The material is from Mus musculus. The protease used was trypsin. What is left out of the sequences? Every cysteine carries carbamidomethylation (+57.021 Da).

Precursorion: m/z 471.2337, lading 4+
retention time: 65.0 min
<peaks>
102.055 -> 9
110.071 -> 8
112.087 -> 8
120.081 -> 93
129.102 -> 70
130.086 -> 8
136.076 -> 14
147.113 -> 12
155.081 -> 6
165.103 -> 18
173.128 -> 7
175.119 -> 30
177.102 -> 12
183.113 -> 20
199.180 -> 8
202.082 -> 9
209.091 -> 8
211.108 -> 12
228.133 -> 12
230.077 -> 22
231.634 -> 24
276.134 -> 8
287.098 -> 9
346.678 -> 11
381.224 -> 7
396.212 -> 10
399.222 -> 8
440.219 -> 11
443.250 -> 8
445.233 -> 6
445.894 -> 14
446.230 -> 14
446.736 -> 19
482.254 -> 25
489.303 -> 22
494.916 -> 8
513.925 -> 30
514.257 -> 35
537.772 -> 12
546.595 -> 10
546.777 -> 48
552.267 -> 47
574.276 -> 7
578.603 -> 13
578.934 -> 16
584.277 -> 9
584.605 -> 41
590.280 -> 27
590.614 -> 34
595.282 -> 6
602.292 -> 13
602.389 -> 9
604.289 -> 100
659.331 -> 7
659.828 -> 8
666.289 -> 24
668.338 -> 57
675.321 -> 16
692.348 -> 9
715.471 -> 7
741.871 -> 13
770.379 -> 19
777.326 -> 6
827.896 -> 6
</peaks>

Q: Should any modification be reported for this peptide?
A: No modifications to list.

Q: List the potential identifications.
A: LNDGFKDEATVTEMRR
Posterior probability: 0.99

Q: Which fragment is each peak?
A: y10++ 604.289, imm(F) 120.081, y11++ 668.338, y9++ 546.777, y14+++ 552.267, y13+++ isotope 514.257, y15+++ isotope 590.614, y1 175.119, y13+++ 513.925, y15+++ 590.280, y8++ 482.254, y3++ 231.634, internal ND 230.077, y13++ 770.379, y7++ 446.736, y5-NH3 675.321, y11+++ isotope 446.230, y11+++ 445.894, y12++ 741.871, b2 228.133, b2-NH3 211.108, y9-H2O++ 537.772, y5++ 346.678, y6++ 396.212, imm(E) 102.055, y5 692.348, internal ND-CO 202.082, internal NDG 287.098, y11-NH3++ 659.828, y12+++ 494.916, imm(R-NH3) 112.087, y11-H2O++ 659.331, y4-NH3 574.276, y14++ 827.896, y10-H2O++ 595.282, y3-NH3 445.233

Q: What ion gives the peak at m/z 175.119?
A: The peak at m/z 175.119 is the ion y1, which here means the last residue (R), charge 1+.